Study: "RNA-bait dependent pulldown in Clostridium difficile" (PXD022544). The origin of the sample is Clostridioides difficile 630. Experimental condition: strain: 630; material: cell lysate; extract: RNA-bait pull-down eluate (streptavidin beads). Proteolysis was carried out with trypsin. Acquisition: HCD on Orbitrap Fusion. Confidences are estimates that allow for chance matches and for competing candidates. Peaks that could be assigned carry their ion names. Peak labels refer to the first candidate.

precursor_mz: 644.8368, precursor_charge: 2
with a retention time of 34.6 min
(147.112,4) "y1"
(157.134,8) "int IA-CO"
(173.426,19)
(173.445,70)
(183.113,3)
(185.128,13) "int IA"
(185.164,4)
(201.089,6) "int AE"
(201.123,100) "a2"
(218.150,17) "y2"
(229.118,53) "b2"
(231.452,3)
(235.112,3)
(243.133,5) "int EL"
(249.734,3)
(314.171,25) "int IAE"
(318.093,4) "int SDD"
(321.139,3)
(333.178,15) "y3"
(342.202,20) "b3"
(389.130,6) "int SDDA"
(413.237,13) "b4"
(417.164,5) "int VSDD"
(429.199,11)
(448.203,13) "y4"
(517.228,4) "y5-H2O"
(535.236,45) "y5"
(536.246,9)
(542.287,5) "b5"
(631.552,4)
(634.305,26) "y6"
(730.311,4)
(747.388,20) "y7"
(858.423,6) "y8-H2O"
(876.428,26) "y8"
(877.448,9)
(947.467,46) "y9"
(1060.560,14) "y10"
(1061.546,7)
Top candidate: DIIAELVSDDAK 99%
Theoretical neutral mass: 1287.6558 Da; Matched intensity: 77%; Backbone bonds with an ion: 10 of 11; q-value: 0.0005; Protein match: S1 RNA-binding domain-containing protein (CD630_01450, Q18CN4); Residues: 161-172; Measured neutral mass: 1287.659 Da